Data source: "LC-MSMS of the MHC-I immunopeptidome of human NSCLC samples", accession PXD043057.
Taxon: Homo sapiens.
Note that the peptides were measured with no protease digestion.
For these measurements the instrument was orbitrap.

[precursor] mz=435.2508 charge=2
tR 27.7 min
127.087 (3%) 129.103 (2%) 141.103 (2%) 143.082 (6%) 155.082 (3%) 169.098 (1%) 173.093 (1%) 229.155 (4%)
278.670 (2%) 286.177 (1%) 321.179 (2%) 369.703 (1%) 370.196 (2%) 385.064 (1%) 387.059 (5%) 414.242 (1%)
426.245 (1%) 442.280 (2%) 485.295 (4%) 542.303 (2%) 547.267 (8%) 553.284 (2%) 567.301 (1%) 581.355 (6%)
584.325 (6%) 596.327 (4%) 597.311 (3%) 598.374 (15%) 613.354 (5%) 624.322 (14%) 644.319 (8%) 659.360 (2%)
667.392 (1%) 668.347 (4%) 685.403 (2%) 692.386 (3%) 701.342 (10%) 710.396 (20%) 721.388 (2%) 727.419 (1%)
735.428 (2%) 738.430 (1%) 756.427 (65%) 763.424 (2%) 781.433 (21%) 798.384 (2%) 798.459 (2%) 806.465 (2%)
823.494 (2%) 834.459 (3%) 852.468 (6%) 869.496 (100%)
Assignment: AAERRGPL
ID confidence: almost certain, 99%
Modifications: none; Molecular formula: C36H64N14O11; Mass error: -1.0 ppm; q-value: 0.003; Taxon: Homo sapiens; Precursor neutral mass: 868.487 Da; Residues whose order the peaks leave open: none
Assignments:
869.496: p
781.433: y7-17
710.396: y6-17
598.374: y5
624.322: b6-17
581.355: y5-17
584.325: b5
143.082: b2
229.155: y2
442.280: y4
798.459: y7
321.179: b6^2+
727.419: y6
369.703: b7^2+
426.245: p-18^2+
567.301: b5-17
286.177: y3